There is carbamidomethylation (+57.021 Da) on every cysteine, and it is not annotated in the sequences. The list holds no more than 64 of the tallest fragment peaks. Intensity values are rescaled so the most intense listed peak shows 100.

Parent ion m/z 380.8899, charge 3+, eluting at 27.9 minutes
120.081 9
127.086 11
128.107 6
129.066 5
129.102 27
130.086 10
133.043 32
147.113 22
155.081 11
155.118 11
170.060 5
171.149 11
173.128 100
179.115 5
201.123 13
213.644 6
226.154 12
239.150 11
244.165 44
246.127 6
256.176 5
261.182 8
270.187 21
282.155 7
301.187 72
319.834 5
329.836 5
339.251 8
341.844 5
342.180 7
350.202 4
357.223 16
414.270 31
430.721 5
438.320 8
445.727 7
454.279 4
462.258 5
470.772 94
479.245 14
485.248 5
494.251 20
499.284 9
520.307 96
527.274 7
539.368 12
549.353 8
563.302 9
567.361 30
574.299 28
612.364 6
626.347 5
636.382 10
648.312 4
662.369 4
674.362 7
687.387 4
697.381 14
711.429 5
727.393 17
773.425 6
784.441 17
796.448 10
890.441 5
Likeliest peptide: TVRPICIGPK
Reliability: 0.99
Formula: C50H89N15O13S; Monoisotopic mass: 1139.6485 Da; Precursor mass error: -0.6 ppm; Cleavages seen: 9 of 9; Source protein: Coagulation factor IX (f9a, A0A8P4GQN2); Position in protein: 372-381; Organism: Dicentrarchus labrax; Observed mass: 1139.648 Da
Matched peaks: 127.09 -> internal GP-CO, 129.10 -> y_1-H2O+, 130.09 -> y_1-NH3+, 133.04 -> imm. C(cam), 147.11 -> y_1+, 155.08 -> internal GP, 173.13 -> a_2+, 179.12 -> b_3++, 201.12 -> b_2+, 226.15 -> y_2-H2O+, 244.17 -> y_2+, 256.18 -> internal VR, 301.19 -> y_3+, 357.22 -> b_3+, 414.27 -> y_4+, 454.28 -> b_4+, 462.26 -> y_8-NH3++, 470.77 -> y_8++, 520.31 -> y_9++, 527.27 -> internal RPIC, 539.37 -> a_5+, 549.35 -> b_5-H2O+, 567.36 -> b_5+, 574.30 -> y_5+, 687.39 -> y_6+, 727.39 -> b_6+, 784.44 -> y_7+

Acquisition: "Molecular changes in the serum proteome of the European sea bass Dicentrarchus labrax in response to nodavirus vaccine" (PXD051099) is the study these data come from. Sample species: Dicentrarchus labrax. Conditions of this sample: material: blood serum. The digesting enzyme was trypsin. Instrument of acquisition: Orbitrap Exploris 480.